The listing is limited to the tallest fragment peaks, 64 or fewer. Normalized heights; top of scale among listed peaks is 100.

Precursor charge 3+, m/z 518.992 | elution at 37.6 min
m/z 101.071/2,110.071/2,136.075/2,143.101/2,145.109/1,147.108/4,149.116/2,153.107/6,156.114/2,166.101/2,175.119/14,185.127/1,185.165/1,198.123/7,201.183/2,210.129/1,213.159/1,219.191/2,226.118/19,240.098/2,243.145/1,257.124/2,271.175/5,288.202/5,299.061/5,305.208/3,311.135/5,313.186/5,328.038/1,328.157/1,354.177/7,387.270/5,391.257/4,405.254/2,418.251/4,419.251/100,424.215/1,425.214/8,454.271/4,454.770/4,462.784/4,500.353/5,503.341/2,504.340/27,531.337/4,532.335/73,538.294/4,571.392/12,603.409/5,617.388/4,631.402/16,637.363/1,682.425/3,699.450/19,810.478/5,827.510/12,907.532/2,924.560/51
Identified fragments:
101.071 immonium Q
185.127 internal AL
185.165 internal LV-CO
198.123 internal PQ-CO
213.159 internal LV
226.118 internal PQ
257.124 internal QQ
271.175 y2-NH3
288.202 y2
313.186 internal QAL
354.177 internal PQQ
387.270 y3
391.257 a1
419.251 b1
425.214 internal PQQA
454.271 y8-NH3++
454.770 y8-NH3++ M+1
462.784 y8++
500.353 y4
504.340 a2
532.335 b2
538.294 internal PQQAL
571.392 y5
603.409 a3
631.402 b3
637.363 internal PQQALV
682.425 y6-NH3
699.450 y6
810.478 y7-NH3
827.510 y7
907.532 y8-NH3
924.560 y8
Putative IDs: {"[+304.2054]-NLVPQQALVVR[+14.0157]": 0.30}
Measured neutral mass: 1553.954 Da

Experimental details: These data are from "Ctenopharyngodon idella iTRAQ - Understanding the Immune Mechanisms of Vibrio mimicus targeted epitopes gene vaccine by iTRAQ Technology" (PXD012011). The sample was obtained from Ctenopharyngodon idella. Proteolysis: trypsin. Tandem mass spectra were obtained on Q Exactive.